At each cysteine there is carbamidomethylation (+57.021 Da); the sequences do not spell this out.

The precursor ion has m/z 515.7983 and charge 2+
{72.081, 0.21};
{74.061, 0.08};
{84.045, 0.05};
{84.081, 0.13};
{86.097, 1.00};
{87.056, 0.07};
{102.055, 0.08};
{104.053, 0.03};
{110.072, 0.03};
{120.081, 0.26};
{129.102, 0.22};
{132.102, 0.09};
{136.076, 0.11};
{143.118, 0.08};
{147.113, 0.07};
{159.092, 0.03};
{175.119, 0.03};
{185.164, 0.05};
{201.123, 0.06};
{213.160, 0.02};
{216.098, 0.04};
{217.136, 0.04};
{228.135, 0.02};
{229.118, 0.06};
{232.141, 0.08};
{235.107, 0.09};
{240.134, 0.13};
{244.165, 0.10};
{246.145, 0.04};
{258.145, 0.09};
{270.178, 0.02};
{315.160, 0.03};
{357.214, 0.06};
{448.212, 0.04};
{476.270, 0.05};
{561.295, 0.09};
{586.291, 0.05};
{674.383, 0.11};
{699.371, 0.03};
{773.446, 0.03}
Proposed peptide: [+43.0058]-TLVIITDGR
Assignment confidence: 0.85
Chemical formula: C44H79N13O15
Residues the ladder does not order: T1-L2, T6-D7
Fragment ions: 72.08 V immonium; 74.06 T immonium; 86.10 L/I immonium; 175.12 y1; 185.16 int(LV-CO); 213.16 int(LV); 216.10 y4-NH3++; 232.14 y2; 240.13 b2-H2O; 258.15 b2; 357.21 b3; 448.21 y4; 561.30 y5; 674.38 y6; 773.45 y7

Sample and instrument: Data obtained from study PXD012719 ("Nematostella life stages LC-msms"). Source species: Nematostella vectensis. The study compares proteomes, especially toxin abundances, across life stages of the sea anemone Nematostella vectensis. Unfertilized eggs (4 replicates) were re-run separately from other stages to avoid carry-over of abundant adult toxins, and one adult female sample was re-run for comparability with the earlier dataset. Proteins were cut into peptides with trypsin. The instrument used was Q Exactive. Fragment m/z values are singly charged equivalents where a charge could be assigned, and as recorded otherwise.